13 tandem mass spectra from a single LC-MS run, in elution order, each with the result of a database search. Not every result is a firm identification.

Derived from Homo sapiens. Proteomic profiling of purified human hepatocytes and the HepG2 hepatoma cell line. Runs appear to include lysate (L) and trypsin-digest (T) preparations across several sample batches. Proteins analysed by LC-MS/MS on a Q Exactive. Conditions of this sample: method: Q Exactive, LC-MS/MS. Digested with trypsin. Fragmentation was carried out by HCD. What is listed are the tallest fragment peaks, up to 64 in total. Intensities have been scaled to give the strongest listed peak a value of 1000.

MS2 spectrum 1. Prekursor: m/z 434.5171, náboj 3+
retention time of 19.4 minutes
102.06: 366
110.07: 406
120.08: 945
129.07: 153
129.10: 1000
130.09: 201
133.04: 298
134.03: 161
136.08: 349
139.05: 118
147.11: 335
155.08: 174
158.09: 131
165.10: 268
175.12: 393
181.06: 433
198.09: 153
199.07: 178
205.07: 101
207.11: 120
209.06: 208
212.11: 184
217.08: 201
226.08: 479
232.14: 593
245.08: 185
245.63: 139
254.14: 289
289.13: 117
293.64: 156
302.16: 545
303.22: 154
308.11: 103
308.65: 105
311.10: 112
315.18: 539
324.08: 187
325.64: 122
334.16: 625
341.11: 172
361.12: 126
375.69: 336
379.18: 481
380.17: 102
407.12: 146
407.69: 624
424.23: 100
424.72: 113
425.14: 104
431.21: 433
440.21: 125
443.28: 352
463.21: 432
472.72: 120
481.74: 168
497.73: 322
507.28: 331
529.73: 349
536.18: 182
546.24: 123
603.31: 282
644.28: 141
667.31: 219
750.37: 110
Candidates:
- ENDEFC[Carbamidomethyl]KM[Oxidation]GR, 99%
Mods: carbamidomethylation on C6 and oxidation on M8
Molecular formula: C51H80N16O20S2
Matched intensity: 55%
Bond coverage: 7 of 9
Protein's organism: Homo sapiens
Order not fixed by the main ion series: E1-N2, D3-E4
Fragment matches: a1+ at 102.06; imm F at 120.08; imm C(cam) at 133.04; y1-NH3+ at 158.09; y1+ at 175.12; b2-H2O+ at 226.08; y2+ at 232.14; y4-NH3++ at 245.63; y4++ at 254.14; y5-CH4SO++ at 302.16; y3-CH4SO+ at 315.18; y5-NH3++ at 325.64; y5++ at 334.16; b3-H2O+ at 341.11; y6-CH4SO++ at 375.69; y3+ at 379.18; y6++ at 407.69; y4-CH4SO+ at 443.28; y7-H2O++ at 463.21; y8-CH4SO++ at 497.73; y4+ at 507.28; y8++ at 529.73; y5-CH4SO+ at 603.31; y5+ at 667.31; y6-CH4SO+ at 750.37

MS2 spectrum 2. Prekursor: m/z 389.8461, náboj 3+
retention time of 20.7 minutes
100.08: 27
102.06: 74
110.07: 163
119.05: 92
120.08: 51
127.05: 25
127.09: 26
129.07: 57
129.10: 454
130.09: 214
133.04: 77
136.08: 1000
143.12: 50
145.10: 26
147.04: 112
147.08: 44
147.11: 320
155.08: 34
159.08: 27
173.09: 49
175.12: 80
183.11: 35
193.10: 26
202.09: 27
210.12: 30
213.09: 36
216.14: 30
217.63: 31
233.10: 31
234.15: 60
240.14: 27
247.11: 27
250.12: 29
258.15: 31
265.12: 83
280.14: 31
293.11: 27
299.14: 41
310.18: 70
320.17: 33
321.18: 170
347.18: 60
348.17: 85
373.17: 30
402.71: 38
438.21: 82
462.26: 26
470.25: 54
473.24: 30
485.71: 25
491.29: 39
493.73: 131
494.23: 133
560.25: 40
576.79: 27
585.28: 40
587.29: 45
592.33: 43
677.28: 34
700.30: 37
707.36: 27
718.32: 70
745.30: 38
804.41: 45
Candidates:
- YQ[Deamidated]C[Carbamidomethyl]KNYYK, 99%
Mods: deamidation on Q2 and carbamidomethylation on C3
Molecular formula: C53H74N12O16S
Matched intensity: 49%
Bond coverage: 5 of 7
Protein's organism: Homo sapiens
Order not fixed by the main ion series: Y1-Q2, C3-K4
Fragment matches: y1-H2O+ at 129.10; y1-NH3+ at 130.09; imm C(cam) at 133.04; imm Y at 136.08; y2-NH3++ at 147.08; y1+ at 147.11; a2+ at 265.12; b2+ at 293.11; y2+ at 310.18; y6++ at 438.21; y3+ at 473.24; y4+ at 587.29; b5-H2O+ at 677.28

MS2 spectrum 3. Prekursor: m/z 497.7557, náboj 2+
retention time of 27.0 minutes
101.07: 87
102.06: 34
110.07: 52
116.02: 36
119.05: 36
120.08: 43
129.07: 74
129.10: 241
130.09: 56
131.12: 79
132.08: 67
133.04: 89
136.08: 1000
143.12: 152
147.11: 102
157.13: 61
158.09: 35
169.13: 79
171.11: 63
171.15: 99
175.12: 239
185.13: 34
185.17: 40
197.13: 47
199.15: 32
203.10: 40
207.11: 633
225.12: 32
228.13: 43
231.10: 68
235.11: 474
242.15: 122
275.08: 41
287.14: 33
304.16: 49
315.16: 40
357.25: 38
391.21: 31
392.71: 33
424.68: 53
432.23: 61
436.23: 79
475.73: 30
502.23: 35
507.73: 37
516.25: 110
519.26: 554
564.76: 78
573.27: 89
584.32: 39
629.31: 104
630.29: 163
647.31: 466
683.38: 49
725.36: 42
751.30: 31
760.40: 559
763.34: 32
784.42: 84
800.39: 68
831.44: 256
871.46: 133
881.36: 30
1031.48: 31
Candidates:
- YALQSQQ[Deamidated]R, 99%
Mods: deamidation on Q7
Molecular formula: C42H67N13O15
Matched intensity: 64%
Bond coverage: 7 of 7
Protein's organism: Homo sapiens
Order not fixed by the main ion series: none
Fragment matches: imm Q at 101.07; imm Y at 136.08; internal AL-CO at 157.13; y1-NH3+ at 158.09; y1+ at 175.12; internal AL at 185.13; a2+ at 207.11; b2+ at 235.11; internal LQ at 242.15; y2-NH3+ at 287.14; y2+ at 304.16; y5-H2O++ at 315.16; y3+ at 432.23; y4-NH3+ at 502.23; y4+ at 519.26; y5-H2O+ at 629.31; y5-NH3+ at 630.29; y5+ at 647.31; y6+ at 760.40; y7+ at 831.44

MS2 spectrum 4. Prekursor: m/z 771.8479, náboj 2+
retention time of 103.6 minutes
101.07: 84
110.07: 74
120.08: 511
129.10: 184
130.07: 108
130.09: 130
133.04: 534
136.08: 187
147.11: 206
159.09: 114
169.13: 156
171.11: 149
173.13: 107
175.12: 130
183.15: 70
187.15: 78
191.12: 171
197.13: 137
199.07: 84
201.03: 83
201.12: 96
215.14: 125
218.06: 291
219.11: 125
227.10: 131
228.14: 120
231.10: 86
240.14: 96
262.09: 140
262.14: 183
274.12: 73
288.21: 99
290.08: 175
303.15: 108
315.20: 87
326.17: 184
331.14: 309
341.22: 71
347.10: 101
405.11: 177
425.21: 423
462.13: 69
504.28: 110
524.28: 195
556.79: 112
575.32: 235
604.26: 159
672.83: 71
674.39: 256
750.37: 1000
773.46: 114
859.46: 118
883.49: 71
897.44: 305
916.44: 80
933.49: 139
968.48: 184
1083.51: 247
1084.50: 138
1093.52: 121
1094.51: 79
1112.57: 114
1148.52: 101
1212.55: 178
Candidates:
- LGC[Carbamidomethyl]Q[Deamidated]DAFPEVYDK, 99%
Mods: carbamidomethylation on C3 and deamidation on Q4
Molecular formula: C68H99N15O24S
Matched intensity: 63%
Bond coverage: 10 of 12
Protein's organism: Homo sapiens
Order not fixed by the main ion series: L1-G2, P8-E9
Fragment matches: imm F at 120.08; y1-H2O+ at 129.10; y1-NH3+ at 130.09; imm C(cam) at 133.04; imm Y at 136.08; y1+ at 147.11; b2+ at 171.11; internal AF-CO at 191.12; internal GC[Carbamidomethyl] at 218.06; internal AF at 219.11; internal PE at 227.10; internal C[Carbamidomethyl]Q[Deamidated]-CO at 262.09; y2+ at 262.14; internal C[Carbamidomethyl]Q[Deamidated] at 290.08; a3+ at 303.15; internal PEV at 326.17; b3+ at 331.14; internal GC[Carbamidomethyl]Q[Deamidated] at 347.10; internal C[Carbamidomethyl]Q[Deamidated]D at 405.11; y3+ at 425.21; internal GC[Carbamidomethyl]Q[Deamidated]D at 462.13; y4+ at 524.28; internal PEVYD at 604.26; y6+ at 750.37; y7+ at 897.44; y8+ at 968.48; y9+ at 1083.51; y10+ at 1212.55

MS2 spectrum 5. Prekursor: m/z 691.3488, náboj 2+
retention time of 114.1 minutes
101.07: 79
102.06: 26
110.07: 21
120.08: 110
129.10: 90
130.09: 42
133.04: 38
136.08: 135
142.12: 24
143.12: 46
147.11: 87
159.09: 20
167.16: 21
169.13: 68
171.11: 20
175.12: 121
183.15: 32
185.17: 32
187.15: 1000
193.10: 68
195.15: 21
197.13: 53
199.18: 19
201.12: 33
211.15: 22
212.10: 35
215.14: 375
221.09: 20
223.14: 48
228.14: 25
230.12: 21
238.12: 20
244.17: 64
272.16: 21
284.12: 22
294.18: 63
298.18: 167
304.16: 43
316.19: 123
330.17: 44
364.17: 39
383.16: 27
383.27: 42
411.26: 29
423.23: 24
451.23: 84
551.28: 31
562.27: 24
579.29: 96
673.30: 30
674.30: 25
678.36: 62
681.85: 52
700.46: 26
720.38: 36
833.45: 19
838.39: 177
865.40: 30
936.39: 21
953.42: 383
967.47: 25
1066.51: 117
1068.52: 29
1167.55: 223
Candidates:
- TLTIDC[Carbamidomethyl]VQFQ[Deamidated]R, 99%
Mods: carbamidomethylation on C6 and deamidation on Q10
Molecular formula: C59H96N16O20S
Matched intensity: 68%
Bond coverage: 9 of 10
Protein's organism: Homo sapiens
Order not fixed by the main ion series: T1-L2
Fragment matches: imm Q at 101.07; imm F at 120.08; imm C(cam) at 133.04; y1+ at 175.12; a2+ at 187.15; b2-H2O+ at 197.13; b2+ at 215.14; internal VQ at 228.14; b3-H2O+ at 298.18; y2+ at 304.16; b3+ at 316.19; internal TID at 330.17; b4-H2O+ at 411.26; y3+ at 451.23; y4+ at 579.29; y5+ at 678.36; y6+ at 838.39; y7-NH3+ at 936.39; y7+ at 953.42; y8+ at 1066.51; y9+ at 1167.55

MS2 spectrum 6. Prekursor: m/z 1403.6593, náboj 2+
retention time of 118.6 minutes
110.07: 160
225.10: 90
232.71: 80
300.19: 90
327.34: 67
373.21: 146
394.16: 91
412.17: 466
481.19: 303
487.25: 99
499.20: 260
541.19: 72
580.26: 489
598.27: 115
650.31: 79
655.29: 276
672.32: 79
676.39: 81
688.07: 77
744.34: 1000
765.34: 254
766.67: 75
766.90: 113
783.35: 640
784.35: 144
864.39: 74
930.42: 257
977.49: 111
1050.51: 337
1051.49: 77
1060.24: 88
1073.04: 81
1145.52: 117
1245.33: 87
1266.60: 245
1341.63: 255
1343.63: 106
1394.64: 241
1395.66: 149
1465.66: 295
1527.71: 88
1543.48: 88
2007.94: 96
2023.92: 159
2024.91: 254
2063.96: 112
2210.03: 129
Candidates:
- C[Carbamidomethyl]LHSVGQ[Deamidated]PLTGQGEPVSQWPC[Carbamidomethyl]NPEK, 90%
Mods: carbamidomethylation on C1, deamidation on Q7 and carbamidomethylation on C21
Molecular formula: C120H184N34O40S2
Matched intensity: 43%
Bond coverage: 9 of 24
Protein's organism: Homo sapiens
Order not fixed by the main ion series: C1-V5, G6-Q7, P8-Q12, G13-E14, P15-V16, S17-Q18, P20-C21, P23-K25
Fragment matches: imm H at 110.07; internal HS at 225.10; y3+ at 373.21; y4+ at 487.25; y6+ at 744.34; b7-H2O+ at 765.34; b7+ at 783.35; y7+ at 930.42; y9+ at 1145.52; y11+ at 1341.63; precursor-H2O++ at 1394.64; b14+ at 1465.66; y13+ at 1527.71; y20+ at 2210.03

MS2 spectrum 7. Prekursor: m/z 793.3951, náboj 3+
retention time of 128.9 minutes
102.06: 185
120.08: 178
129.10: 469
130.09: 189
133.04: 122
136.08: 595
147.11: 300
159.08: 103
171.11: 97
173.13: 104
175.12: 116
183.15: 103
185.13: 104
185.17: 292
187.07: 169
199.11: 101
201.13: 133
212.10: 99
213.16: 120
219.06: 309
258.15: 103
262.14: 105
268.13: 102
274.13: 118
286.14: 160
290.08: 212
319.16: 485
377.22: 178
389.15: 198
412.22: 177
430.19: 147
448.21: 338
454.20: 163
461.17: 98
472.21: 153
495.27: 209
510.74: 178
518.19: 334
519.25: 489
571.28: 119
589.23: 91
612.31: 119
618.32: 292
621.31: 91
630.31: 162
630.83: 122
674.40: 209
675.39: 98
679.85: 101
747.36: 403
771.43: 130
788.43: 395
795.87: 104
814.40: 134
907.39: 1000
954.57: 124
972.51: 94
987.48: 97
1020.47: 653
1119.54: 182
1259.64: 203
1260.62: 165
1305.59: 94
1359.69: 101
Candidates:
- KTFPTVNPSTGEVIC[Carbamidomethyl]Q[Deamidated]VAEGDK, 99%
Mods: carbamidomethylation on C15 and deamidation on Q16
Molecular formula: C102H164N26O37S
Matched intensity: 75%
Bond coverage: 15 of 21
Protein's organism: Homo sapiens
Order not fixed by the main ion series: K1-F3, P4-V6, P8-S9, G11-E12
Fragment matches: imm E at 102.06; imm F at 120.08; y1-H2O+ at 129.10; y1-NH3+ at 130.09; imm C(cam) at 133.04; y1+ at 147.11; internal TG at 159.08; internal VA at 171.11; internal TV-CO at 173.13; internal VI-CO at 185.17; internal GE at 187.07; internal PT at 199.11; internal TV at 201.13; internal NP at 212.10; internal VI at 213.16; y2+ at 262.14; internal PST-H2O at 268.13; internal IC[Carbamidomethyl] at 274.13; internal PST at 286.14; internal C[Carbamidomethyl]Q[Deamidated] at 290.08; y3+ at 319.16; b3+ at 377.22; internal C[Carbamidomethyl]Q[Deamidated]V at 389.15; internal PTVN at 412.22; y4-H2O+ at 430.19; y4+ at 448.21; y8++ at 454.20; internal PSTGE at 472.21; y9++ at 510.74; y5+ at 519.25; y6+ at 618.32; b12-H2O++ at 621.31; b12++ at 630.31; b6+ at 674.40; b13++ at 679.85; y7+ at 747.36; b7+ at 788.43; y15++ at 795.87; y8+ at 907.39; b9+ at 972.51; y9+ at 1020.47; y10+ at 1119.54; b12+ at 1259.64; y12+ at 1305.59

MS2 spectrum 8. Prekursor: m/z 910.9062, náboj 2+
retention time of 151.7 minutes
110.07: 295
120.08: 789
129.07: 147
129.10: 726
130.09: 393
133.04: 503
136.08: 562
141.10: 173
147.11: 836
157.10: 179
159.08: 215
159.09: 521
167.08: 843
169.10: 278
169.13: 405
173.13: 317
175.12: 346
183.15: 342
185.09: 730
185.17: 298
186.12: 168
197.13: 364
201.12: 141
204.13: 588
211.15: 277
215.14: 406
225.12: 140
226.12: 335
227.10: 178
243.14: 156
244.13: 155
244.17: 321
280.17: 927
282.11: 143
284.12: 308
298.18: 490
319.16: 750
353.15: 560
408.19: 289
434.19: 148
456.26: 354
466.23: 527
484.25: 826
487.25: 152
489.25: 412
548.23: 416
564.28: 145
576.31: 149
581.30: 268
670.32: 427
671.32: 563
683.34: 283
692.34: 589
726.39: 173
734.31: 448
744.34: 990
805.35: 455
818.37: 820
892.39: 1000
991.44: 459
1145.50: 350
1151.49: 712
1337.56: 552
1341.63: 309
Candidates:
- ADPSLWC[Carbamidomethyl]VSAWNDN[Deamidated]GK, 99%
Mods: carbamidomethylation on C7 and deamidation on N14
Molecular formula: C79H113N21O27S
Matched intensity: 48%
Bond coverage: 12 of 15
Protein's organism: Homo sapiens
Order not fixed by the main ion series: A1-P3, S4-L5
Fragment matches: y1-H2O+ at 129.10; y1-NH3+ at 130.09; imm C(cam) at 133.04; y1+ at 147.11; a2+ at 159.08; imm W at 159.09; y2-H2O+ at 186.12; y2+ at 204.13; internal PSL-H2O at 280.17; b3+ at 284.12; internal PSL at 298.18; y3+ at 319.16; b4-H2O+ at 353.15; y4+ at 434.19; b5-H2O+ at 466.23; b5+ at 484.25; y5+ at 548.23; b6+ at 670.32; y6+ at 734.31; y7+ at 805.35; y8+ at 892.39; y9+ at 991.44; y10+ at 1151.49; y11+ at 1337.56

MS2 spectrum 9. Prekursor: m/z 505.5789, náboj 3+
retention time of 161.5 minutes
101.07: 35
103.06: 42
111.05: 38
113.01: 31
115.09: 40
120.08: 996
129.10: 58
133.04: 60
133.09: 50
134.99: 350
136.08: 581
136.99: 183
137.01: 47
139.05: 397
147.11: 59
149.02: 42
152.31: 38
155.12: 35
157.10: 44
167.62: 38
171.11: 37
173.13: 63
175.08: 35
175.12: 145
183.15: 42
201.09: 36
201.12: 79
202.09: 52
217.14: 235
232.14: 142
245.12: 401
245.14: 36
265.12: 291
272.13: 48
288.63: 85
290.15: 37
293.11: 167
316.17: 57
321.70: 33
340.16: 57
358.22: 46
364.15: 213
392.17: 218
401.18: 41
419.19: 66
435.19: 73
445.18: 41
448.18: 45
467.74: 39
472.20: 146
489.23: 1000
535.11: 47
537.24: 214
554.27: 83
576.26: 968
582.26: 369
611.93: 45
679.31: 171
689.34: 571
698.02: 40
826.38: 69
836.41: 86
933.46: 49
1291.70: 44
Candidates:
- YEAAFPFLSPC[Carbamidomethyl]GR, 99%
Mods: carbamidomethylation on C11
Molecular formula: C70H99N17O19S
Matched intensity: 73%
Bond coverage: 11 of 12
Protein's organism: Homo sapiens
Order not fixed by the main ion series: Y1-E2
Fragment matches: imm F at 120.08; imm C(cam) at 133.04; imm Y at 136.08; internal LS-CO at 173.13; y1+ at 175.12; internal EA at 201.09; internal LS at 201.12; y2+ at 232.14; y4++ at 245.12; a2+ at 265.12; internal EAA at 272.13; y5++ at 288.63; internal AAF at 290.15; b2+ at 293.11; internal AFP at 316.17; internal PFL at 358.22; b3+ at 364.15; y3+ at 392.17; internal EAAF at 419.19; b4+ at 435.19; y4-NH3+ at 472.20; y4+ at 489.23; a5+ at 554.27; y5+ at 576.26; b5+ at 582.26; b6+ at 679.31; y6+ at 689.34; b7+ at 826.38; y7+ at 836.41

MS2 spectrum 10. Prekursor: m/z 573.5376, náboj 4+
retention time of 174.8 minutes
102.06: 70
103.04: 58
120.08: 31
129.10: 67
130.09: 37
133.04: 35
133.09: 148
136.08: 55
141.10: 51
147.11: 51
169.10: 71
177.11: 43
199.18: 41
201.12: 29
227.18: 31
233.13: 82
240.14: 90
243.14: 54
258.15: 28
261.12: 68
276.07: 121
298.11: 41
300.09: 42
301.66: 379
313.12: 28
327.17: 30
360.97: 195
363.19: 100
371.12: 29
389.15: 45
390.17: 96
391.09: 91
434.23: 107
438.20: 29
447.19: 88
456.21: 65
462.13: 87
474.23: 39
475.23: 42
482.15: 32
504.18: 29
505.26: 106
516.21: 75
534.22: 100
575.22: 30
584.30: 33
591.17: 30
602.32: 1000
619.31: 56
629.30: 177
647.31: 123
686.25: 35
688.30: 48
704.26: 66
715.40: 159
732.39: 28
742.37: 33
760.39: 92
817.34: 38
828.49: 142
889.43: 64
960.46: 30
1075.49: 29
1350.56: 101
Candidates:
- PYEGSILEADC[Carbamidomethyl]DILIPAASEK, 99%
Mods: carbamidomethylation on C11
Molecular formula: C100H159N23O36S
Matched intensity: 81%
Bond coverage: 16 of 20
Protein's organism: Homo sapiens
Order not fixed by the main ion series: P1-Y2, A9-D10, C11-D12, S19-E20
Fragment matches: imm E at 102.06; y1-H2O+ at 129.10; y1-NH3+ at 130.09; imm C(cam) at 133.04; imm Y at 136.08; internal PA-CO at 141.10; y1+ at 147.11; internal PA at 169.10; internal IL-CO at 199.18; internal SI at 201.12; internal IL at 227.18; a2+ at 233.13; internal PAA at 240.14; internal LE at 243.14; y2-H2O+ at 258.15; b2+ at 261.12; internal DC[Carbamidomethyl] at 276.07; y6++ at 301.66; internal PAAS at 327.17; y3+ at 363.19; internal C[Carbamidomethyl]DI at 389.15; b3+ at 390.17; internal DC[Carbamidomethyl]D at 391.09; y4+ at 434.23; b4+ at 447.19; internal PAASE at 456.21; internal ADC[Carbamidomethyl]D at 462.13; internal DC[Carbamidomethyl]DI at 504.18; y5+ at 505.26; b5-H2O+ at 516.21; b5+ at 534.22; y6-H2O+ at 584.30; y6+ at 602.32; a6+ at 619.31; b6-H2O+ at 629.30; b6+ at 647.31; y7+ at 715.40; b7-H2O+ at 742.37; b7+ at 760.39; y8+ at 828.49; b8+ at 889.43; b10+ at 1075.49; b12+ at 1350.56

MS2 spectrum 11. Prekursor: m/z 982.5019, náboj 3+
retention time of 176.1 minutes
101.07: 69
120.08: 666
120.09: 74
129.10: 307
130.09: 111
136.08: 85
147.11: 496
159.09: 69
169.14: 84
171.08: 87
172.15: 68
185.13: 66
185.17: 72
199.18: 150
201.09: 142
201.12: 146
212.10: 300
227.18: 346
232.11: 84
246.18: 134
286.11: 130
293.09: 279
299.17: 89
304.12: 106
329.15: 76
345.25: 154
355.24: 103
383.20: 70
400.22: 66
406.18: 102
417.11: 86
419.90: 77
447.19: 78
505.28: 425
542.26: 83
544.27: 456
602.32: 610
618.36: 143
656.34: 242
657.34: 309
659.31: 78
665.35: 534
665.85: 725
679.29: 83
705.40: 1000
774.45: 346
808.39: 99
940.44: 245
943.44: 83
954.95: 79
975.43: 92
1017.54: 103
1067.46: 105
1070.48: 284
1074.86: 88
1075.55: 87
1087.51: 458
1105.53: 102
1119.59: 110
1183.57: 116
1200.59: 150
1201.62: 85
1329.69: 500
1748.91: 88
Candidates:
- ILQGNENGNFIISTDPNTNEGVLC[Carbamidomethyl]VVK, 99%
Mods: carbamidomethylation on C24
Molecular formula: C126H205N35O44S
Matched intensity: 60%
Bond coverage: 13 of 26
Protein's organism: Homo sapiens
Order not fixed by the main ion series: G4-N9, I12-D15, P16-T18, N19-E20, G21-V22
Fragment matches: imm Q at 101.07; imm F at 120.08; y1-H2O+ at 129.10; y1-NH3+ at 130.09; y1+ at 147.11; a2+ at 199.18; internal IS at 201.12; internal PN at 212.10; b2+ at 227.18; y2+ at 246.18; internal STD-H2O at 286.11; internal LQG at 299.17; internal STD at 304.12; y3+ at 345.25; b3+ at 355.24; y4+ at 505.28; y5+ at 618.36; y12-H2O++ at 656.34; y12++ at 665.35; y12++ isotope at 665.85; y7+ at 774.45; b8-H2O+ at 808.39; b9+ at 940.44; y9+ at 1017.54; b10-NH3+ at 1070.48; b10+ at 1087.51; b11-NH3+ at 1183.57; b11+ at 1200.59; y12+ at 1329.69

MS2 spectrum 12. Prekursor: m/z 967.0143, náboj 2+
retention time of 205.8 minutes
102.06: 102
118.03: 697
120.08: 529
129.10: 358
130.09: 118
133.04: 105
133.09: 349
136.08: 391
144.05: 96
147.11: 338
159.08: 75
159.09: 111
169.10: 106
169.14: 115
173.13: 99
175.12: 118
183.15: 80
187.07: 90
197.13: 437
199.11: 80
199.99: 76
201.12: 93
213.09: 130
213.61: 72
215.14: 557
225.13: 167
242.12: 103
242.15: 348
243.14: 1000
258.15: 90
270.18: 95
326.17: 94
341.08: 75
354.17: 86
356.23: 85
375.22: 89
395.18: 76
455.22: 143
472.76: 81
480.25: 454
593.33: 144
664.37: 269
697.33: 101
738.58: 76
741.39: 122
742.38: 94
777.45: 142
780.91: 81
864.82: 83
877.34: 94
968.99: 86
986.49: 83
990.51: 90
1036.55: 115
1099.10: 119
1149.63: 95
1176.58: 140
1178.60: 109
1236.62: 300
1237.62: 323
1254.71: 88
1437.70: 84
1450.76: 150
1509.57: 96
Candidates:
- Q[Deamidated]LIQGGVAEC[Carbamidomethyl]VLALGFEK, 80%
- QLIQ[Deamidated]GGVAEC[Carbamidomethyl]VLALGFEK, 10%
Positional isomers that this scan does not fully resolve.
Protein's organism: Homo sapiens
Fragment matches (top candidate): a1+ at 102.06; imm F at 120.08; y1-H2O+ at 129.10; y1-NH3+ at 130.09; imm C(cam) at 133.04; y1+ at 147.11; a2+ at 215.14; b2-H2O+ at 225.13; internal ALG at 242.15; b2+ at 243.14; y2-H2O+ at 258.15; y4+ at 480.25; y5+ at 593.33; y6+ at 664.37; y7+ at 777.45; y9+ at 1036.55; y11+ at 1236.62; y11+ isotope at 1237.62

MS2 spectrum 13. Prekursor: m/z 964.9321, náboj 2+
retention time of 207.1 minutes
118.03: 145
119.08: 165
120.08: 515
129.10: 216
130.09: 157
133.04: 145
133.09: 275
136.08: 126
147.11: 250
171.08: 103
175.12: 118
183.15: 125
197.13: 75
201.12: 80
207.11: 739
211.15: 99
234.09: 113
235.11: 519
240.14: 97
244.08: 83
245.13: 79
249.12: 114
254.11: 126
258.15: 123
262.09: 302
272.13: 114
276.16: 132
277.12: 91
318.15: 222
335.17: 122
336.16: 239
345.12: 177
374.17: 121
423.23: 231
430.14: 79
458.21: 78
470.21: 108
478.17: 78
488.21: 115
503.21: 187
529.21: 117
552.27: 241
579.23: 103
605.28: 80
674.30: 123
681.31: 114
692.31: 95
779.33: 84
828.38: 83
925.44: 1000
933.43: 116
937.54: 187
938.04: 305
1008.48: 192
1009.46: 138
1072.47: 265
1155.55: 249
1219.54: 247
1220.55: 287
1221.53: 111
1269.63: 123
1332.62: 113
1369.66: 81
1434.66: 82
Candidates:
- SFTC[Carbamidomethyl]TLFM[Oxidation]PFEEFEK, 99%
Mods: carbamidomethylation on C4 and oxidation on M8
Molecular formula: C89H125N17O27S2
Matched intensity: 67%
Bond coverage: 12 of 14
Protein's organism: Homo sapiens
Order not fixed by the main ion series: S1-F2, C4-T5
Fragment matches: imm F at 120.08; y1-H2O+ at 129.10; y1-NH3+ at 130.09; imm C(cam) at 133.04; y1+ at 147.11; a2+ at 207.11; internal TC[Carbamidomethyl]-CO at 234.09; b2+ at 235.11; internal TC[Carbamidomethyl]-H2O at 244.08; internal PF at 245.13; internal FT at 249.12; y2-H2O+ at 258.15; internal TC[Carbamidomethyl] at 262.09; y2+ at 276.16; internal FE at 277.12; b3-H2O+ at 318.15; b3+ at 336.16; internal PFE at 374.17; y3+ at 423.23; b4-H2O+ at 478.17; internal PFEE at 503.21; y4+ at 552.27; b5-H2O+ at 579.23; y5+ at 681.31; b6-H2O+ at 692.31; internal PFEEFE at 779.33; y6+ at 828.38; y7+ at 925.44; y8-CH4SO+ at 1008.48; y8+ at 1072.47; y9-CH4SO+ at 1155.55; y9+ at 1219.54; y9+ isotope at 1220.55; y10+ at 1332.62